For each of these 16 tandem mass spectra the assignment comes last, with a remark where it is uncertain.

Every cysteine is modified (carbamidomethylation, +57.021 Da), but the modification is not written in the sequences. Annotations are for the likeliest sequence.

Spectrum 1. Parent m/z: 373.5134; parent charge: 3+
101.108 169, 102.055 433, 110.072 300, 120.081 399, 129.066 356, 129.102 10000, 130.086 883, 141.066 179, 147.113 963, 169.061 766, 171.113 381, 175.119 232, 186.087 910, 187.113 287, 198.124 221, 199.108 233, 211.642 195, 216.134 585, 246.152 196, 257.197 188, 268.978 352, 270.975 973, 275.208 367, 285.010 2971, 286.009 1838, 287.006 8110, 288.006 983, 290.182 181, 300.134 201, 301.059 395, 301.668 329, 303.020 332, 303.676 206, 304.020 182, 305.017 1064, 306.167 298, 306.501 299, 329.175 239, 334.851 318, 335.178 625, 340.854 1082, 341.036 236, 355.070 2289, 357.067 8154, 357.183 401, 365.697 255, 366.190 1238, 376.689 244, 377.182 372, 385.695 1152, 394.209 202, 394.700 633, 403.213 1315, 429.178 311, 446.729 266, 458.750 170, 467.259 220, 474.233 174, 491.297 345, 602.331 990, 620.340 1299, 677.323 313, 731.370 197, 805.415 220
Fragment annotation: none made
First choice: unknown

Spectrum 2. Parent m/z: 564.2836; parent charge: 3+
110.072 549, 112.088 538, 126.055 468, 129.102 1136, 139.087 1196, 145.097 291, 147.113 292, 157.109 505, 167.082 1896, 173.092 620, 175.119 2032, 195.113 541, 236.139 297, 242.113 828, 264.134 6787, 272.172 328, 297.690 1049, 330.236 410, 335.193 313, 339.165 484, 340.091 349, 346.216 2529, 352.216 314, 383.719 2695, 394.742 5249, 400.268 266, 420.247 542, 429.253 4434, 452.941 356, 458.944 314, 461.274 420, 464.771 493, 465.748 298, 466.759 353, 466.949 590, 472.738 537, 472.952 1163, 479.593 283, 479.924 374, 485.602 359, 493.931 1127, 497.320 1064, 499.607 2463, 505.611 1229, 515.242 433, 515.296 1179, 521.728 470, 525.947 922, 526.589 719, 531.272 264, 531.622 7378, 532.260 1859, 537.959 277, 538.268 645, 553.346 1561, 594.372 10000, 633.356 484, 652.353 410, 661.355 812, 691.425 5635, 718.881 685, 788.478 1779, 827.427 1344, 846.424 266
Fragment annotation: none made
First choice: no peptide assigned

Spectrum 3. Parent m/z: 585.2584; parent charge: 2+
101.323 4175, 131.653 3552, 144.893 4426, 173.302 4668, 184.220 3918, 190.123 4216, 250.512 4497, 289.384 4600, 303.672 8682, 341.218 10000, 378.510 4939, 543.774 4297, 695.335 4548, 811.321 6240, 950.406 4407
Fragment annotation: none made
First choice: unassigned

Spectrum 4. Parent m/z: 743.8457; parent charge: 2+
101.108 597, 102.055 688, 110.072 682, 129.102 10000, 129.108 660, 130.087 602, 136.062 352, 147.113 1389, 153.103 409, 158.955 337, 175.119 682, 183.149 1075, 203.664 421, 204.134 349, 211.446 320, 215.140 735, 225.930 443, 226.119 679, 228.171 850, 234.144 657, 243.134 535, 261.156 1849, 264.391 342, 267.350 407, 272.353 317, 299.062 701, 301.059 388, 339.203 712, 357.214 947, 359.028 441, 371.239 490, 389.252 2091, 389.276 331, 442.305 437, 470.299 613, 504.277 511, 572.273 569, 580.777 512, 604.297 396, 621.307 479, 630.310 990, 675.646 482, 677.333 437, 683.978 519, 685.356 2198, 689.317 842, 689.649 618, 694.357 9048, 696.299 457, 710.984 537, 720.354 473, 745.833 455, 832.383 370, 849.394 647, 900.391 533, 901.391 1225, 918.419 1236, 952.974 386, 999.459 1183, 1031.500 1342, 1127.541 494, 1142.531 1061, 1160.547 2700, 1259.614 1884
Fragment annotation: none made
First choice: no confident match

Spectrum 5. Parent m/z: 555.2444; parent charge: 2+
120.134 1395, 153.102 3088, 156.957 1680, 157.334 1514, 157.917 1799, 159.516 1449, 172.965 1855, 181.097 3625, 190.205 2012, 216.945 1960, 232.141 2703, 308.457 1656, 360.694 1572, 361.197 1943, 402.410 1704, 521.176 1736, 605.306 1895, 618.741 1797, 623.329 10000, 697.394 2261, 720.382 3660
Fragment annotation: none made
First choice: unidentified

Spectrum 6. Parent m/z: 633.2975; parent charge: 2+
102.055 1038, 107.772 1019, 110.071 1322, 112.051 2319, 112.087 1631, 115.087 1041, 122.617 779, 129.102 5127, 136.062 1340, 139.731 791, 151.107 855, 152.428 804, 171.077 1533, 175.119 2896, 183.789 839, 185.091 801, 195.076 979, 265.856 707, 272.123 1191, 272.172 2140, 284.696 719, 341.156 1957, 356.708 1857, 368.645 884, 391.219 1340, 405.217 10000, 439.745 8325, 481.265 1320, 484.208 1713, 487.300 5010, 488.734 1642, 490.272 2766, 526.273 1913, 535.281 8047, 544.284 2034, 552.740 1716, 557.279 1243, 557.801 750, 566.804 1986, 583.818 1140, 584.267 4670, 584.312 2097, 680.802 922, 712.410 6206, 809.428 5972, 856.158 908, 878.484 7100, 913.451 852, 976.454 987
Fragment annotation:
175.119 → y1
487.300 → y4
712.410 → y6
356.708 → y6++
976.454 → y8
488.734 → y8++
391.219 → y7-H3PO4++
878.484 → y8-H3PO4
439.745 → y8-H3PO4++
490.272 → y9-H3PO4++
171.077 → b2-H2O
272.123 → b3-H2O
584.312 → precursor-H3PO4++
112.087 → Imm-R-NH3
First choice: TSTPS[+79.9663]PQPSKR (confidence 0.99)
Theoretical neutral mass: 1264.5813 Da
Explained intensity: 39%
From protein: Structural maintenance of chromosomes protein 5 (SMC5, Q8IY18)
Residues whose order the peaks leave open: T1-T3, P4-S5, P6-Q7, P8-K10

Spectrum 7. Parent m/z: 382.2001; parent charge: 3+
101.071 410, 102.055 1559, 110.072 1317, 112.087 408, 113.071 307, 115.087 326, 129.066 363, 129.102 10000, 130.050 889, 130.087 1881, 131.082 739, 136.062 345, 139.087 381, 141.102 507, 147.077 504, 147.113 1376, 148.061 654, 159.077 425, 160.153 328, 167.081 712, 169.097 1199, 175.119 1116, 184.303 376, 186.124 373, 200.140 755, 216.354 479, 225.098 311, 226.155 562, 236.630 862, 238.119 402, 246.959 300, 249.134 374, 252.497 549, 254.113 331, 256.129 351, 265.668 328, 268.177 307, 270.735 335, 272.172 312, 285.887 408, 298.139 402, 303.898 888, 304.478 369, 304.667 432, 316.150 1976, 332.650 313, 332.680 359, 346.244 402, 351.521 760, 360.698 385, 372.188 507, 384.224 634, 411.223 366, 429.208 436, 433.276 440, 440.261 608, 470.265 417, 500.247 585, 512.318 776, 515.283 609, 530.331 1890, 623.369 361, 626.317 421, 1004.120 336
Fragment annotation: none made
First choice: no peptide assigned

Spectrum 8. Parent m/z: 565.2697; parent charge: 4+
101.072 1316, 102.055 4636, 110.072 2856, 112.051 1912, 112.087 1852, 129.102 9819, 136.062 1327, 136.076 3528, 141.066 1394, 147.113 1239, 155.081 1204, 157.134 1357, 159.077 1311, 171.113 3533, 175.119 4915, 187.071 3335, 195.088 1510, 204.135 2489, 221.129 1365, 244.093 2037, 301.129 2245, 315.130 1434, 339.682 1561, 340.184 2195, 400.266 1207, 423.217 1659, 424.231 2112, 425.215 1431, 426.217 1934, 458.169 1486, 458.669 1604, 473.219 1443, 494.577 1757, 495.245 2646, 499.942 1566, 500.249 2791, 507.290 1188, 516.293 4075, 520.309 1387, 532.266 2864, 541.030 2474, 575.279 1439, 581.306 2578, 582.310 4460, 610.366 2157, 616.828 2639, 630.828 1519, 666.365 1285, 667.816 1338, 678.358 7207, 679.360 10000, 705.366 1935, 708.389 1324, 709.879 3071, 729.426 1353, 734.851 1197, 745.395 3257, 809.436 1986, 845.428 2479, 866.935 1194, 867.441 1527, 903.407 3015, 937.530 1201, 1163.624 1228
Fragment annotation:
147.113 → y1
204.135 → y2
520.309 → y5
708.389 → y7
809.436 → y8
937.530 → y9
1163.624 → y11
171.113 → b2
129.102 → y1-H2O
616.828 → y12-H3PO4++
666.365 → y13-H3PO4++
709.879 → y14-H3PO4++
745.395 → y15-H3PO4++
866.935 → y18-H3PO4++
102.055 → Imm-E
867.441 → y18-H3PO4++ 13C
First choice: LGAGEGGEASVS[+79.9663]PEKTSTTSKGK (confidence 0.98)
Theoretical neutral mass: 2257.0475 Da
Explained intensity: 27%
From protein: Treacle protein (TCOF1, Q13428)
Residues whose order the peaks leave open: L1-G2, A3-S12, P13-E14, S17-T18, T19-K21

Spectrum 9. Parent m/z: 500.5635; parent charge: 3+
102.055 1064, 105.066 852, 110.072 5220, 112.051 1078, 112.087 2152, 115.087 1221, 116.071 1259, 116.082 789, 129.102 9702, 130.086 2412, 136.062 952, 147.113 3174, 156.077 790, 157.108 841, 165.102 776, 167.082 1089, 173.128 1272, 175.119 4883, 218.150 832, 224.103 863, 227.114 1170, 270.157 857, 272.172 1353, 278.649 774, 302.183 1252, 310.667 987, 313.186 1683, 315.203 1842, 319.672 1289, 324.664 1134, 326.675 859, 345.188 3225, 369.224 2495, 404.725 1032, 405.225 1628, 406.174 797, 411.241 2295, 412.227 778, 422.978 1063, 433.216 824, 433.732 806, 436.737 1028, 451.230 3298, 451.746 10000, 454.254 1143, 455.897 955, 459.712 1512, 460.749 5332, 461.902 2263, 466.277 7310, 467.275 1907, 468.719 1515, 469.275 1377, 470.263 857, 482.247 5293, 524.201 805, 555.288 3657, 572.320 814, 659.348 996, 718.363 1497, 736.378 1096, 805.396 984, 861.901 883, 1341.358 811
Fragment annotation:
175.119 → y1
272.172 → y2
369.224 → y3
466.277 → y4
345.188 → b3
482.247 → b4
157.108 → y1-H2O
736.378 → y8-H3PO4
324.664 → b6-H2O++
468.719 → b10-H3PO4++
454.254 → a4
110.072 → Imm-H
112.087 → Imm-R-NH3
467.275 → y4 13C
First choice: STRHPSGGSS[+79.9663]PPPR (confidence 0.70) or STRHPS[+79.9663]GGSSPPPR (confidence 0.15) or STRHPSGGS[+79.9663]SPPPR (confidence 0.15)
The site of the modification is ambiguous.
From protein: Pleckstrin homology domain-containing family A member 7 (PLEKHA7, Q6IQ23)

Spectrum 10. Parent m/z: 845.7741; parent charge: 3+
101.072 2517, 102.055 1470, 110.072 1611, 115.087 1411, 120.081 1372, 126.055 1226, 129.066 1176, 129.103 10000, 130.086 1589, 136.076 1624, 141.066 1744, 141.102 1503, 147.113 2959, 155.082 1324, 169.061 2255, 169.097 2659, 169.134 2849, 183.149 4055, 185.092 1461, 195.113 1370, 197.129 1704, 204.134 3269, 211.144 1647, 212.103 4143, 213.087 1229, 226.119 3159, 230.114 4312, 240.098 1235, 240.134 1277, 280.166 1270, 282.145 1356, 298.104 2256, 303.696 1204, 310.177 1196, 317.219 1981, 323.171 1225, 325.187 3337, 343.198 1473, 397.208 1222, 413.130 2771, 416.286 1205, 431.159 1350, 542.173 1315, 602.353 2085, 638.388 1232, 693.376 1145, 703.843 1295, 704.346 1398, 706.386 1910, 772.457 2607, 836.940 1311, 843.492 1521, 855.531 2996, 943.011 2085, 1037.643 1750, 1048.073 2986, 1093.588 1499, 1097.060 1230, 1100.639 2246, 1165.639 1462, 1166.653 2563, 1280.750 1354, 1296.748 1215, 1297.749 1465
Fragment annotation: none made
First choice: no peptide assigned

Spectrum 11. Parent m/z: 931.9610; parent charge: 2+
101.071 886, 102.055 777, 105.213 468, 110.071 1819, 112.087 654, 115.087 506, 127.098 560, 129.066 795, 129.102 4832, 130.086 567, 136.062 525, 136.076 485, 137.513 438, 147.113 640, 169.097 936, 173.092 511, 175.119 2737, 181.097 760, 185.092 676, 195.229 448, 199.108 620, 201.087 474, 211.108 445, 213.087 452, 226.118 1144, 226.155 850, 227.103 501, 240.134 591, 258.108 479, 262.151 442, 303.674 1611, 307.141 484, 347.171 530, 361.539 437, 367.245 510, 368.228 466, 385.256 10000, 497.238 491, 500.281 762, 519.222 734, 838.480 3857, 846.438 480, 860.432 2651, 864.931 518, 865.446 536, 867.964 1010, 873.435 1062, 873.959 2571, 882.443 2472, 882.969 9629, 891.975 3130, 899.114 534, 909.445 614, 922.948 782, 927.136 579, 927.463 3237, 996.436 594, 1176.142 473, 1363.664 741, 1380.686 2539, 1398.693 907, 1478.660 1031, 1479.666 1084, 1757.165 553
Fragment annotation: none made
First choice: no confident match

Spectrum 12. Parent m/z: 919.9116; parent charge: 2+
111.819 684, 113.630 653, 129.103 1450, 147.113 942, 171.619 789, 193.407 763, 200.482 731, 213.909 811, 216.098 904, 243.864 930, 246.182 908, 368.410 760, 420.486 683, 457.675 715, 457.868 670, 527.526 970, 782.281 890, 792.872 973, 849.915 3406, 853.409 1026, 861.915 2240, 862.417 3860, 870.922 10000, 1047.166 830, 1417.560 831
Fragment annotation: none made
First choice: no peptide assigned

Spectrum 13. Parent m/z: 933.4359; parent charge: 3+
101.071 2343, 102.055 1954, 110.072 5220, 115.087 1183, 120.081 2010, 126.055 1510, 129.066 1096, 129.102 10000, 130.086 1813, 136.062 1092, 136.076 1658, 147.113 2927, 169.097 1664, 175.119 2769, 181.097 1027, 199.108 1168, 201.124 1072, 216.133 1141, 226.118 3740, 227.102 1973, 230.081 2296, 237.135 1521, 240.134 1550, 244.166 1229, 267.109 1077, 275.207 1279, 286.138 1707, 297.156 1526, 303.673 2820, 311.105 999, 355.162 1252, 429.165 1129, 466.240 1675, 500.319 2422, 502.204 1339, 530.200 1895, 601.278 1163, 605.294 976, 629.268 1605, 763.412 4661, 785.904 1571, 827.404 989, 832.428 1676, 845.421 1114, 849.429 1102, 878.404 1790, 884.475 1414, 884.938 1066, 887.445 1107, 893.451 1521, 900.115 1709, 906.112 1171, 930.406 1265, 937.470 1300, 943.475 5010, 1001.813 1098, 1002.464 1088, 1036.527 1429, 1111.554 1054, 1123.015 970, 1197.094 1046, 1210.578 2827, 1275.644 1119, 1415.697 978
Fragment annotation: none made
First choice: not identified

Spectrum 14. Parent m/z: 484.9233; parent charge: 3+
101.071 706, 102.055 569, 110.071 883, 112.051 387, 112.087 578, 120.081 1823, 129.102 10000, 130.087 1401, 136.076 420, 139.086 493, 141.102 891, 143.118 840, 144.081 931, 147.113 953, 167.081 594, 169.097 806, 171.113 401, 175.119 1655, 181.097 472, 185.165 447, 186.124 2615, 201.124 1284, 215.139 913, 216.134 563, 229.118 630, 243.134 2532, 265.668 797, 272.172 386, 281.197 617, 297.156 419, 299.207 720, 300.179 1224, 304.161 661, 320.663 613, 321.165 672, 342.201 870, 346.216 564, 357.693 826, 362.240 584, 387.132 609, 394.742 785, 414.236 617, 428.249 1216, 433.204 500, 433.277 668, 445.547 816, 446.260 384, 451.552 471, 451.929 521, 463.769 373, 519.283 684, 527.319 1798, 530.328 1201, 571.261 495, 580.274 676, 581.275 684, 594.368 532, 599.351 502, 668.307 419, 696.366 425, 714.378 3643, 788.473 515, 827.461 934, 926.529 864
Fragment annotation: none made
First choice: unidentified

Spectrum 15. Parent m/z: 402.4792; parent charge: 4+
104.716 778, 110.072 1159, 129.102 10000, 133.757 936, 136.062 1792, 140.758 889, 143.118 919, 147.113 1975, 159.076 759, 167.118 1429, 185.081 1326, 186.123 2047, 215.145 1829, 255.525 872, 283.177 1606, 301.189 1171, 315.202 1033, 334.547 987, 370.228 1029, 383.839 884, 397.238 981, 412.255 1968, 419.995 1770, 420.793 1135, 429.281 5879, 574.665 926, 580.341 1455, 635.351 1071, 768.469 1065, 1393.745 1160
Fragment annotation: none made
First choice: no reliable match

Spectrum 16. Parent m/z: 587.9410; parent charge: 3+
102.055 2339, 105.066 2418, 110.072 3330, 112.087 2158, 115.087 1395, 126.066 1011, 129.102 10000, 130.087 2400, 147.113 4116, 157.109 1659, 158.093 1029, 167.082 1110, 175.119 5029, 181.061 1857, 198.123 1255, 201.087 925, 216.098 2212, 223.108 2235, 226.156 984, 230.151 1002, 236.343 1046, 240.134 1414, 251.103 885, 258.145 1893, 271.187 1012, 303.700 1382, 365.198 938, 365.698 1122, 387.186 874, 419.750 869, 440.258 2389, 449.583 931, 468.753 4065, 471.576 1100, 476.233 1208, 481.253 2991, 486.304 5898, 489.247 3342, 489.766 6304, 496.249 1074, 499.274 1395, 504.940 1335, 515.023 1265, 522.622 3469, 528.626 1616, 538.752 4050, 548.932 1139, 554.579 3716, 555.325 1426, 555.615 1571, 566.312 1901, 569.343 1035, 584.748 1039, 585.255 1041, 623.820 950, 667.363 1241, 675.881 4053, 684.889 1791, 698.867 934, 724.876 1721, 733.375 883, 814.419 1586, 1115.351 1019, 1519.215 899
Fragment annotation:
175.119 → y1
486.304 → y4
538.752 → y8++
216.098 → b2
814.419 → b7
157.109 → y1-H2O
158.093 → y1-NH3
555.325 → y5-H3PO4
489.766 → y8-H3PO4++
667.363 → y11-H3PO4++
724.876 → y12-H3PO4++
112.087 → Imm-R-NH3
First choice: SQDQARKS[+79.9663]KS[+79.9663]PTLR (confidence 0.98)
Theoretical neutral mass: 1760.7972 Da
Explained intensity: 26%
From protein: Serine/threonine-protein kinase PRP4 homolog (PRP4K, Q13523)
Residues whose order the peaks leave open: S1-Q2, D3-R6, S8-S10, P11-L13

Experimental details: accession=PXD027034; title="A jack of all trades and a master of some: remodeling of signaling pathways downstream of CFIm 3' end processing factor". Sample organism: Homo sapiens. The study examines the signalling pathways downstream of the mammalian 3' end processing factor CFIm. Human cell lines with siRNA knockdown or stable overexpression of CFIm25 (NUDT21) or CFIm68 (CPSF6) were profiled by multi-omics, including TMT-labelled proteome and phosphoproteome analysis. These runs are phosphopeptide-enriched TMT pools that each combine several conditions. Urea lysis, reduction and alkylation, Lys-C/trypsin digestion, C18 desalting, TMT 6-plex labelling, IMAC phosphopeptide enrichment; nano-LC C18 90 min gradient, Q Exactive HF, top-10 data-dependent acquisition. The instrument was Q Exactive HF.